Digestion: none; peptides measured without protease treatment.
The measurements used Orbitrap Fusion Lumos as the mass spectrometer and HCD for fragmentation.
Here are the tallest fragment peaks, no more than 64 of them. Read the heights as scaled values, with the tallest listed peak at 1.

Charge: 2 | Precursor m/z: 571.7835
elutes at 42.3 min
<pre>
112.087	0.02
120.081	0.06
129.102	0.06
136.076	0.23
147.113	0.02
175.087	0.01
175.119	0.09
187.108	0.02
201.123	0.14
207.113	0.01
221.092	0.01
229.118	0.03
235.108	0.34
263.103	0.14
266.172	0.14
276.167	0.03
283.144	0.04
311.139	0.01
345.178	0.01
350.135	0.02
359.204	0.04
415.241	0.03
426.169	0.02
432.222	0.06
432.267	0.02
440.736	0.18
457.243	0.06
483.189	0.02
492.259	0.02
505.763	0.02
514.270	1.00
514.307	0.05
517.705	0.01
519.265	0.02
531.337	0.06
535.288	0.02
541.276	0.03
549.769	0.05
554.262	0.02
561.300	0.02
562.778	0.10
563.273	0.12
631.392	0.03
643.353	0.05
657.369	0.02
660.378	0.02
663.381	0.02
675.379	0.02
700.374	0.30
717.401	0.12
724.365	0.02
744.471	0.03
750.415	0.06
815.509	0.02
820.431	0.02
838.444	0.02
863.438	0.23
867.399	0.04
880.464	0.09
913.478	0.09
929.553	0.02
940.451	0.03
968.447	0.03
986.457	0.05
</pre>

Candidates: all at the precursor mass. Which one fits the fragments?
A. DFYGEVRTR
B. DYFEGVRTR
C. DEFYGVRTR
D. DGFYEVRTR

Answer: A

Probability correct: 99%
Labelled peaks: immonium R-17 (112.087); immonium F (120.081); immonium Y (136.076); y1 (175.119); int YG (221.092); a2 (235.108); b2 (263.103); y4^2 (266.172); y2 (276.167); int FY-28 (283.144); int FY (311.139); int YGE (350.135); y6^2 (359.204); y3-17 (415.241); b3 (426.169); y7-17^2 (432.222); y3 (432.267); y7^2 (440.736); b4 (483.189); y8^2 (514.270); y4-17 (514.307); y4 (531.337); p-18^2 (562.778); p-17^2 (563.273); y5-17 (643.353); y5 (660.378); y6-17 (700.374); y6 (717.401); y7-17 (863.438); b7 (867.399); y7 (880.464); a8 (940.451); b8 (968.447)
Probably mixed in: DIYSKTWTK [z=2] - y1 (147.113); b2 (229.118); y4 (535.288); y5 (663.381); y6 (750.415); y7 (913.478)